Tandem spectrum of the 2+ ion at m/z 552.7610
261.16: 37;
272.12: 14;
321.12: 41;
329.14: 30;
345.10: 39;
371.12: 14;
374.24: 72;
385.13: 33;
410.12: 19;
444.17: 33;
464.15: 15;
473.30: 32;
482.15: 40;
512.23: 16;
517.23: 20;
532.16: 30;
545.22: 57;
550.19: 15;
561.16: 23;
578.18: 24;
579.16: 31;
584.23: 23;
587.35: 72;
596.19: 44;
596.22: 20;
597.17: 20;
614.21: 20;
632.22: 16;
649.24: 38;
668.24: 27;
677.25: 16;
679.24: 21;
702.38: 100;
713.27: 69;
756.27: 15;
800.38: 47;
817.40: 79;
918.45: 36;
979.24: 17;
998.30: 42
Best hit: EGTDDNVLNK
How sure: 99%
PTMs: none
Chemical formula: C44H73N13O20
Mass error: -1.8 ppm
Matched intensity: 53%
Bond coverage: 7 of 9
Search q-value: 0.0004
Residues whose order the peaks leave open: E1-G2, N9-K10
Annotation:
  261.16 y(2)
  329.14 DNV internal
  345.10 DDN internal
  374.24 y(3)
  385.13 b(4)-18
  444.17 DDNV internal
  473.30 y(4)
  587.35 y(5)
  614.21 b(6)-18
  632.22 b(6)
  702.38 y(6)
  713.27 b(7)-18
  800.38 y(7)-17
  817.40 y(7)
  918.45 y(8)

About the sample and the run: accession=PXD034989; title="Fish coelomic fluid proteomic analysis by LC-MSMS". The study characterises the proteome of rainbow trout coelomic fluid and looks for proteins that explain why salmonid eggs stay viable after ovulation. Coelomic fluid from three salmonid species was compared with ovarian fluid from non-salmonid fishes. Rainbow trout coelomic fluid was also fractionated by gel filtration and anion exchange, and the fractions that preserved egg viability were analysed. enzyme=trypsin. What were the spectra measured on? timsTOF Pro.